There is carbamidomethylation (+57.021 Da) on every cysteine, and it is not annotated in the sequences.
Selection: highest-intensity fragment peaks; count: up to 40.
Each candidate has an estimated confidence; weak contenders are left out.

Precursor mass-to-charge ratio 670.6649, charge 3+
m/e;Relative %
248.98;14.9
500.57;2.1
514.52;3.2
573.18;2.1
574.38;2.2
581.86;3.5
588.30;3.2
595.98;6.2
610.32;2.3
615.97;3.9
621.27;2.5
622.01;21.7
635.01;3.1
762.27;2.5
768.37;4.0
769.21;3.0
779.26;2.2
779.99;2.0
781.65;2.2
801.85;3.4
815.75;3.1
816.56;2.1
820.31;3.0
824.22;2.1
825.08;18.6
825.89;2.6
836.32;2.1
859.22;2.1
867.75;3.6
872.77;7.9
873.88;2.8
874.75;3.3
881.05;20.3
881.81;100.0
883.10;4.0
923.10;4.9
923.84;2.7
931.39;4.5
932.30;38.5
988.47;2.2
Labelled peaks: 248.98 -> y2, 820.31 -> y8, 768.37 -> b14++, 825.08 -> b15++, 881.81 -> b16++, 932.30 -> y17++ or b17++
Candidate sequences:
* FVQFHPTGIYGAGCLITE 0.90
Modifications: only the fixed ones; Molecular formula: C93H136N22O26S; Theoretical neutral mass: 2008.9717 Da; Explained intensity: 56%; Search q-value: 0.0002; Protein match: Probable succinate dehydrogenase [ubiquinone] flavoprotein subunit, mitochondrial (sdh1, Q9UTJ7); Taxon: Schizosaccharomyces pombe; Order not fixed by the main ion series: F1-Y10, G11-C14, T17-E18

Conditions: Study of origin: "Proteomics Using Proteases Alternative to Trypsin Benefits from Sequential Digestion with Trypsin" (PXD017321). The sample material stems from Schizosaccharomyces pombe OY26. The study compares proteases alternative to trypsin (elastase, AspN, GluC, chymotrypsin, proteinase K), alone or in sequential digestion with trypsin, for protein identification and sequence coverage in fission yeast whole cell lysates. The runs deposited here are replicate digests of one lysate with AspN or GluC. The sample: strain: oy26; material: whole cell lysate; extract: in-gel digest with GluC. Proteins were cut into peptides with Glu-C. Spectra were recorded on LTQ Orbitrap Elite using CID fragmentation. Fragment m/z values are accurate only to about 0.5.